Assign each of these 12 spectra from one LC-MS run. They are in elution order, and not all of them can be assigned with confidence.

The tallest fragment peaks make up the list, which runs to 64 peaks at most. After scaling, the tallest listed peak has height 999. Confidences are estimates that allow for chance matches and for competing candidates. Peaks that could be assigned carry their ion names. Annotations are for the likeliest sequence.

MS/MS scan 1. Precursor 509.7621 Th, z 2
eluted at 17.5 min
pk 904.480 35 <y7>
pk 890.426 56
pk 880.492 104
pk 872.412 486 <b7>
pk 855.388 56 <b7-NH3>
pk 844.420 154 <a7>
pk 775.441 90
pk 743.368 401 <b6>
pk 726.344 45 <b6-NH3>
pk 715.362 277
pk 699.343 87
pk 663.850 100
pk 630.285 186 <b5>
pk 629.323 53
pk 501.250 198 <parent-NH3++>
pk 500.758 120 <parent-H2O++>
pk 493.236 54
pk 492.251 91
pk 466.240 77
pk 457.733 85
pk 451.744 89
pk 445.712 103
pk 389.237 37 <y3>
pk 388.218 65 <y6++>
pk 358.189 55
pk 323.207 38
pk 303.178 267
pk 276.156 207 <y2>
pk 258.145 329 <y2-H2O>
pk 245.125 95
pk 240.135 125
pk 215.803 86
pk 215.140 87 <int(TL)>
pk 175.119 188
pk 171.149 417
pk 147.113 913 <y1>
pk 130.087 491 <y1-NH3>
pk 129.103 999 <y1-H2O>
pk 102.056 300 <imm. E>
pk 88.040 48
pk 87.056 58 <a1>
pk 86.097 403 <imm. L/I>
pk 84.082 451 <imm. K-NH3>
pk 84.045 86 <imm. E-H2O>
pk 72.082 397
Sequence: NERETLEK (very likely, 90%)

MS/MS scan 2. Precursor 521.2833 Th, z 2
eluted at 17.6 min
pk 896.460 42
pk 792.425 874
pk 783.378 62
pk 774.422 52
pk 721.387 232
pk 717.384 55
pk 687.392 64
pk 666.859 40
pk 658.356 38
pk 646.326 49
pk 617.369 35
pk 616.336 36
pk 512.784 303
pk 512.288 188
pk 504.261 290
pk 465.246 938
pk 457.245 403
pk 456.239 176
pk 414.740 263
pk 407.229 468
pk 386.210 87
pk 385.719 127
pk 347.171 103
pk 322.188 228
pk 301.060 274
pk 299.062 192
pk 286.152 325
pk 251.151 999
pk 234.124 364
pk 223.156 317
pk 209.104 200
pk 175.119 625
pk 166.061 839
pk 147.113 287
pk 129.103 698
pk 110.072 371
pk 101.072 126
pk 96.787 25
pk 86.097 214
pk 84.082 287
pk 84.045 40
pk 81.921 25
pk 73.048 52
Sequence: no confident match

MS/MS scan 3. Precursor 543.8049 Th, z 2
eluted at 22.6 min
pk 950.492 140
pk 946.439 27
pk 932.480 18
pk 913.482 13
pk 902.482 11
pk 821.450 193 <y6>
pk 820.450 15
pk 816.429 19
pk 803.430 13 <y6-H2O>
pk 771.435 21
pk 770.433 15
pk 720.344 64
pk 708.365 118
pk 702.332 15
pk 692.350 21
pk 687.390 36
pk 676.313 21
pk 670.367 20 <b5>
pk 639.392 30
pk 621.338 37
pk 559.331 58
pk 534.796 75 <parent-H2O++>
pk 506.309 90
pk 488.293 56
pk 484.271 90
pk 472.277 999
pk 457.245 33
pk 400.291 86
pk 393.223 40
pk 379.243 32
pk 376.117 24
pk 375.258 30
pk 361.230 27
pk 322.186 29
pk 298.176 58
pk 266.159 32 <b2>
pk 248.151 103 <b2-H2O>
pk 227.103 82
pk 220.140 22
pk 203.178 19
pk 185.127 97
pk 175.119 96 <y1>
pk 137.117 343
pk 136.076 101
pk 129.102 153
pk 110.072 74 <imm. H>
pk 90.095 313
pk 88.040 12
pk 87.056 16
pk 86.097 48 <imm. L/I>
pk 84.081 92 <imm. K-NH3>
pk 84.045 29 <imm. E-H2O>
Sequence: KHFEKLER (long shot, 35%)

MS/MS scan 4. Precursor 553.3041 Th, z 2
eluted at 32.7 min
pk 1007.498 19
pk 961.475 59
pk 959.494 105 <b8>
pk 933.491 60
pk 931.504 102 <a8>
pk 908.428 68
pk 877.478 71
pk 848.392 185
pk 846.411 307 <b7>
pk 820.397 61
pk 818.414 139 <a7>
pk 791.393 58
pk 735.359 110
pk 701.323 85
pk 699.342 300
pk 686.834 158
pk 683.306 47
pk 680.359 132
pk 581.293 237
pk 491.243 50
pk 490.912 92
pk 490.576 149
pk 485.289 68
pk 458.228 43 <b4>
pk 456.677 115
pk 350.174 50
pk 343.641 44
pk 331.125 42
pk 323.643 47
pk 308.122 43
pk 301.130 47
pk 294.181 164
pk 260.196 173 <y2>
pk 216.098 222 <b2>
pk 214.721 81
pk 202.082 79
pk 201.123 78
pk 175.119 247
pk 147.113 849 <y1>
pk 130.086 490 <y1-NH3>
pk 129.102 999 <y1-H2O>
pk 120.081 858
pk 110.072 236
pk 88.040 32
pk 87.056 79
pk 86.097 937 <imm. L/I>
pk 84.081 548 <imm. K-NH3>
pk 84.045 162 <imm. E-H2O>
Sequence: SQELRMTLK (toss-up, 45%)

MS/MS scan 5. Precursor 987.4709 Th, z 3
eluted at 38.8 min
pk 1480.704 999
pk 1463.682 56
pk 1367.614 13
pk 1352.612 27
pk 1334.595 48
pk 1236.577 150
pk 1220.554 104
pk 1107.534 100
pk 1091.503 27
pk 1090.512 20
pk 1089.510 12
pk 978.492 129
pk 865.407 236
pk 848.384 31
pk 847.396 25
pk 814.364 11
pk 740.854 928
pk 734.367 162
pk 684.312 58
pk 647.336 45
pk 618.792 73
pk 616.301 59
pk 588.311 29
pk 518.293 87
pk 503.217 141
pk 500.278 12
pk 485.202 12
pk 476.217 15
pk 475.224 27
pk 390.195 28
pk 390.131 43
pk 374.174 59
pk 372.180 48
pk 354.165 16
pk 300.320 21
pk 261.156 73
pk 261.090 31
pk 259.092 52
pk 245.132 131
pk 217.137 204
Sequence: unknown

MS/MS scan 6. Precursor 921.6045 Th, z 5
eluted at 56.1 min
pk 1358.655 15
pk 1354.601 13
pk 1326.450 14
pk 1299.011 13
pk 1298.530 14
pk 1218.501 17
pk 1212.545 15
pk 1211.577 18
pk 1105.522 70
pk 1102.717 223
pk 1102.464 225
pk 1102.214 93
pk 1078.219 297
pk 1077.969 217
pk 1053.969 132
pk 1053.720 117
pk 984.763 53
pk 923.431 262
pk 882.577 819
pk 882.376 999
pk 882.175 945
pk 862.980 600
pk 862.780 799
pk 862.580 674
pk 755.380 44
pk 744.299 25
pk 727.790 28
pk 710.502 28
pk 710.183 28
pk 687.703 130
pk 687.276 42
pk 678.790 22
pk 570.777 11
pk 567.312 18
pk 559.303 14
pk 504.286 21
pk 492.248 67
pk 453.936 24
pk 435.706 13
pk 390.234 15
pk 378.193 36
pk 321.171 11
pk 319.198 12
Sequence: none found

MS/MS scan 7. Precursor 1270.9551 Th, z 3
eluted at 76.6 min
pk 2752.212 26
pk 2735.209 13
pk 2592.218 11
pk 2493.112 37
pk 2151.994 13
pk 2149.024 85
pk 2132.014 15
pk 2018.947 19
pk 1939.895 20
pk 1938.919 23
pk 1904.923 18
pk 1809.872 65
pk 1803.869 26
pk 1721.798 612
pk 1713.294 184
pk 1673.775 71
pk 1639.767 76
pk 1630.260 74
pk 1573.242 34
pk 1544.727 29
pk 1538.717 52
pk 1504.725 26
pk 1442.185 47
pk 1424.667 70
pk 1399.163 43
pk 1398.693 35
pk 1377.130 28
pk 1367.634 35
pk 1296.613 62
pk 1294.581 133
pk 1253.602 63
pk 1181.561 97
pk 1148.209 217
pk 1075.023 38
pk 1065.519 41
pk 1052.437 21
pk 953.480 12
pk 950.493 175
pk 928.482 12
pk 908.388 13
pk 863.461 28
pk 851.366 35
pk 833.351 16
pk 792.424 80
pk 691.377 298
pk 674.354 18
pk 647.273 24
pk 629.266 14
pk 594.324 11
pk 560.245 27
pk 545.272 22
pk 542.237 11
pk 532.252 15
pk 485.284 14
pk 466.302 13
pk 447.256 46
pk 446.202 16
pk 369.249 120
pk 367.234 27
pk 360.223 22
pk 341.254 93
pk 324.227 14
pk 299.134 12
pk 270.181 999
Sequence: no reliable match

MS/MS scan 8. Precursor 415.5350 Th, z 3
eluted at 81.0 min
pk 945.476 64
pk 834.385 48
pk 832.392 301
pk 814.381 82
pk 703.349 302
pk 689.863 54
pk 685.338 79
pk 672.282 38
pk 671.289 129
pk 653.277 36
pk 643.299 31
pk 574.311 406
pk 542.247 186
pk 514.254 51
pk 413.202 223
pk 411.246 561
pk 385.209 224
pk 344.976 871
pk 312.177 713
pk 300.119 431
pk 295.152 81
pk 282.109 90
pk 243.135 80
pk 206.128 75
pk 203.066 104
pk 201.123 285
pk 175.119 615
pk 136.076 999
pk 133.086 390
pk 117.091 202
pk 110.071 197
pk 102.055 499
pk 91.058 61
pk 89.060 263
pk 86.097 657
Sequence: not identified

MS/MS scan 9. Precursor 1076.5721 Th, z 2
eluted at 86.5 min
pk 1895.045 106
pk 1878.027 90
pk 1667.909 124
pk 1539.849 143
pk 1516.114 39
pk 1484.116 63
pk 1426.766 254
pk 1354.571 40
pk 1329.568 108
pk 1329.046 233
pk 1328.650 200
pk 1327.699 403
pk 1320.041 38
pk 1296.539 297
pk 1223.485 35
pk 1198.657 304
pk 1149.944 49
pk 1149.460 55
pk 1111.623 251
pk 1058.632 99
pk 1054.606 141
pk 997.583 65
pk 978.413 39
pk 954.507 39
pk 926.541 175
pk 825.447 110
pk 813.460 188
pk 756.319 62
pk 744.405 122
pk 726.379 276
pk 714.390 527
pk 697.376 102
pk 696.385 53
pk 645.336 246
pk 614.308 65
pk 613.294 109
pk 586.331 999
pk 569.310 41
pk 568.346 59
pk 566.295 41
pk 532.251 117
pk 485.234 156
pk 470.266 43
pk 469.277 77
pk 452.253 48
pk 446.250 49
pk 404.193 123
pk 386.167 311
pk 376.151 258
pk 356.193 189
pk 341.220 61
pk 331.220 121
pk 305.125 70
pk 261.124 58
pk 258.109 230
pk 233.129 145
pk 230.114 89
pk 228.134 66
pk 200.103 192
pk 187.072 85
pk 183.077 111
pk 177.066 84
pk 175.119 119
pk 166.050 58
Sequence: no peptide assigned

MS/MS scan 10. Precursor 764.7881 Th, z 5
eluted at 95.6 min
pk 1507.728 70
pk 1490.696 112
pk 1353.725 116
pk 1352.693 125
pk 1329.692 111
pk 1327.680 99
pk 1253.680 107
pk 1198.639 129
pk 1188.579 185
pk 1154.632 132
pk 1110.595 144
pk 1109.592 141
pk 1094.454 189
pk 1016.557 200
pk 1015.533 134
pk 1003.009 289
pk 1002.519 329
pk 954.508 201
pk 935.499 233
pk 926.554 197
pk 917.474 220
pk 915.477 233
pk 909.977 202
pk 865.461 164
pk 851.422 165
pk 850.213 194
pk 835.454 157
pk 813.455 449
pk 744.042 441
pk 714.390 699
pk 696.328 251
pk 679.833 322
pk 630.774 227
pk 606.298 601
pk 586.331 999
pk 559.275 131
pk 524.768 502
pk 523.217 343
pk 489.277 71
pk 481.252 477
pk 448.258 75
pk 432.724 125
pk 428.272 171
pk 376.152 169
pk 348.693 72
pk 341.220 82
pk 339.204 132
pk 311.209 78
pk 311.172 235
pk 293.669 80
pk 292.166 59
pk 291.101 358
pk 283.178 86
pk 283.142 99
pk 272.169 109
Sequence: unassigned

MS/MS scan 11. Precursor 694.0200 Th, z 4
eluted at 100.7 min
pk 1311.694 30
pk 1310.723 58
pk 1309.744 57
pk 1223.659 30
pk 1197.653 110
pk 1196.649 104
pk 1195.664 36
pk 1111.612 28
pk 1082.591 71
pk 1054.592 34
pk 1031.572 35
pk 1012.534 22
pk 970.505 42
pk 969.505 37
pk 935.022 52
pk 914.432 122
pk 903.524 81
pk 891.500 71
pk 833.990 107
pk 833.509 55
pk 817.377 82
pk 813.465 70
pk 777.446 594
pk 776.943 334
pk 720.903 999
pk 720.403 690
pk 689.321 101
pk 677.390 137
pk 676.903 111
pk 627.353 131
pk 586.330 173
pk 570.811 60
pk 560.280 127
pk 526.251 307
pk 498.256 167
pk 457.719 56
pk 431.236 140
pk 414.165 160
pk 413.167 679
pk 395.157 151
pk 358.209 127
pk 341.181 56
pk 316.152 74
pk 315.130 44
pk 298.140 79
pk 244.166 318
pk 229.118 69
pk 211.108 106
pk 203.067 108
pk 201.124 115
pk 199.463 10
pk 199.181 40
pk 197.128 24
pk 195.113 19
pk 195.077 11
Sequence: not identified

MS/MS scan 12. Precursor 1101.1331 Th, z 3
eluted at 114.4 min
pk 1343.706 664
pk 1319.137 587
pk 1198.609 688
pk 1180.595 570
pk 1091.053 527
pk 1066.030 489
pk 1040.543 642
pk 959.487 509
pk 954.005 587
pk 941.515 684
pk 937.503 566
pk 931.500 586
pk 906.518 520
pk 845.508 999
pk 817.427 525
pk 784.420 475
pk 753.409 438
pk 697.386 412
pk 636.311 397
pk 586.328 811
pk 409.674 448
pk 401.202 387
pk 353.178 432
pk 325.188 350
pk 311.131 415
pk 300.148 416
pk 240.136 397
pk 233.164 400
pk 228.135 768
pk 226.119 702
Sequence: no confident match

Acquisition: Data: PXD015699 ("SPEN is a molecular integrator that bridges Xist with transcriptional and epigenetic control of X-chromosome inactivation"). Species sampled: Mus musculus. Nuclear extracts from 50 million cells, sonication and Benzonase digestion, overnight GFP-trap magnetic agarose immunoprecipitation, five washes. Conditions of this sample: material: nuclear extract; extract: GFP-trap immunoprecipitate. Enzyme used for proteolysis: trypsin. Spectra from Q Exactive HF-X, fragmentation method HCD.